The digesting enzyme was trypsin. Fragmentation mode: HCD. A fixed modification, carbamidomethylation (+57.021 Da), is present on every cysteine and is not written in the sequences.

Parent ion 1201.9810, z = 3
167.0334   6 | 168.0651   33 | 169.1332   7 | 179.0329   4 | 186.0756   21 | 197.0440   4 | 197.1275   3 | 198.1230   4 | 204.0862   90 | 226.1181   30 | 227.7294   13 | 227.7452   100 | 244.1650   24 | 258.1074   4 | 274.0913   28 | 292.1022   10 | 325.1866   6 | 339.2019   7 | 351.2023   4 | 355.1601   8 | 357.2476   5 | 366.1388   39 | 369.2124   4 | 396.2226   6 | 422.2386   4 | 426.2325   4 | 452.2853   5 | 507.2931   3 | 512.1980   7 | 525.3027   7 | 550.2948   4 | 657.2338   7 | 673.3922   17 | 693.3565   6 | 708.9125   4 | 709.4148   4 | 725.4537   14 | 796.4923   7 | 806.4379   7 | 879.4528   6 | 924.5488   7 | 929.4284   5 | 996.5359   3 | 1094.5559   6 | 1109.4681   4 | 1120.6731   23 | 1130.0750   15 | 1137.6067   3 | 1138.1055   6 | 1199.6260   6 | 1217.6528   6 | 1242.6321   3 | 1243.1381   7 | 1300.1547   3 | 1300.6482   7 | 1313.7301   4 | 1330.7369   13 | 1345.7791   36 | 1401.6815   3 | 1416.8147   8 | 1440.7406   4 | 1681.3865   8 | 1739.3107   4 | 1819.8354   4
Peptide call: EAKPVPQEPQILPSVSTEQEAPQPVQAPASLLPK
Certainty: 90%
Modified residues: none | Error: +0.4 ppm | Explained intensity: 37% | Cleavages seen: 13 of 33
Annotation:
ion	m/z
y2+	244.1650
y3+	357.2476
y7+	725.4537
y8+	796.4923
y9+	924.5488
y11+	1120.6731
y13+	1345.7791
y13++	673.3922
y14+	1416.8147
y14++	708.9125
y22++	1137.6067
b4+	426.2325
b5+	525.3027
b8+	879.4528
b11+	1217.6528
b12+	1330.7369
b20++	1094.5559
b21++	1130.0750
b23++	1242.6321
b5-H2O+	507.2931
b11-H2O+	1199.6260
internal VPQ	325.1866
internal PQI	339.2019
internal PQE	355.1601
internal PASL	369.2124
internal PVQA	396.2226
internal PVPQ	422.2386
internal PQIL	452.2853
internal PQPVQ	550.2948
internal PQEPQI	693.3565
y14++ isotope	709.4148
y22++ isotope	1138.1055
b23++ isotope	1243.1381